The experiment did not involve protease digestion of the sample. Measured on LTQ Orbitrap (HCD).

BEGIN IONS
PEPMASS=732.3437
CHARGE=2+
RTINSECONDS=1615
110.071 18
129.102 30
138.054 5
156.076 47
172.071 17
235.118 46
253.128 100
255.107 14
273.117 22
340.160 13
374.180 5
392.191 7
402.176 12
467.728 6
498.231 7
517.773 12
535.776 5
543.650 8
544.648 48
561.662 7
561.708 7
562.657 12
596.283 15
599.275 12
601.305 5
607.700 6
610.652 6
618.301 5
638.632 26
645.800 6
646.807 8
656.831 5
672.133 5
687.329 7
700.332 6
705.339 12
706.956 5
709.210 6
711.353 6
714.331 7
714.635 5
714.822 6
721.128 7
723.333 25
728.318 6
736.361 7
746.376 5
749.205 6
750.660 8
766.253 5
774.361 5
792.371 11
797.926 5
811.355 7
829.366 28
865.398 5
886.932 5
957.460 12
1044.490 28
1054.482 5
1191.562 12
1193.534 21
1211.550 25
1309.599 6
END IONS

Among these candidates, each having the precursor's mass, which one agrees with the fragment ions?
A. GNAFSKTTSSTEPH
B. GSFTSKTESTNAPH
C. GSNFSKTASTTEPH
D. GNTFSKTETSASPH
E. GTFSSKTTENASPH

Answer: D (GNTFSKTETSASPH). b and y ions matched in the spectrum: 5 for A, 3 for B, 3 for C, 17 for D and 4 for E.

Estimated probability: 99%
Peaks accounted for: imm H 110.071; y1 156.076; b2 172.071; y2-H2O 235.118; y2 253.128; b3-H2O 255.107; b3 273.117; y3 340.160; b4-H2O 402.176; y5 498.231; y11++ 596.283; y6 599.275; b13-H2O++ 645.800; y12++ 646.807; precursor-H2O++ 723.333; y7 728.318; b7 736.361; y8-H2O 811.355; y8 829.366; b8 865.398; y9 957.460; y10 1044.490; y11 1191.562; b12-H2O 1193.534; b12 1211.550